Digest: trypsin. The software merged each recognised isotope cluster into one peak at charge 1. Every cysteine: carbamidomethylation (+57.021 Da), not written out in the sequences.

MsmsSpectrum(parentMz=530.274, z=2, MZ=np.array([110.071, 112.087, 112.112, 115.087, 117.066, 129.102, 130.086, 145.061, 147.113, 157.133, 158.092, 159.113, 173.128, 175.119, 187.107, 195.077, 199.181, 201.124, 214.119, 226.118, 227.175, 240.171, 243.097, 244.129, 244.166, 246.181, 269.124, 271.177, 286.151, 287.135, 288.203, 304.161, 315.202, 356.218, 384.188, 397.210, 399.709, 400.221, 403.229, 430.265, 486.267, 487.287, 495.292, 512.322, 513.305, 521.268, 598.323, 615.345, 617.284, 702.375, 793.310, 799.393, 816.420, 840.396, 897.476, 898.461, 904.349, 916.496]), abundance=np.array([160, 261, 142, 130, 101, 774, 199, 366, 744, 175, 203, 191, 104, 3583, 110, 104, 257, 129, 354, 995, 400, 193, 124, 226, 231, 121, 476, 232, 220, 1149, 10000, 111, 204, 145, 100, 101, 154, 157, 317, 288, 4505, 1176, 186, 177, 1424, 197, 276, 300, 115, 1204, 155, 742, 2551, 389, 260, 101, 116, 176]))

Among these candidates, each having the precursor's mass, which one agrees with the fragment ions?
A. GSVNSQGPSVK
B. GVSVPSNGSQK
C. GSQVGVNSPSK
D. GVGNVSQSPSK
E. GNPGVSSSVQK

Answer: A
Compare the matched b and y ions: 9 for A, 3 for B, 2 for C, 2 for D and 2 for E.

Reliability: high
Peak assignments: a2 at 117.07; y1-18 at 129.10; y1-17 at 130.09; b2 at 145.06; y1 at 147.11; b3-18 at 226.12; b3 at 244.13; y2 at 246.18; y3-18 at 315.20; y8-18^2+ at 399.71; y4 at 430.27; y5 at 487.29; precursor-18^2+ at 521.27; y6-17 at 598.32; y6 at 615.35; y7 at 702.38; y8-17 at 799.39; y8 at 816.42; y9-18 at 897.48; y9-17 at 898.46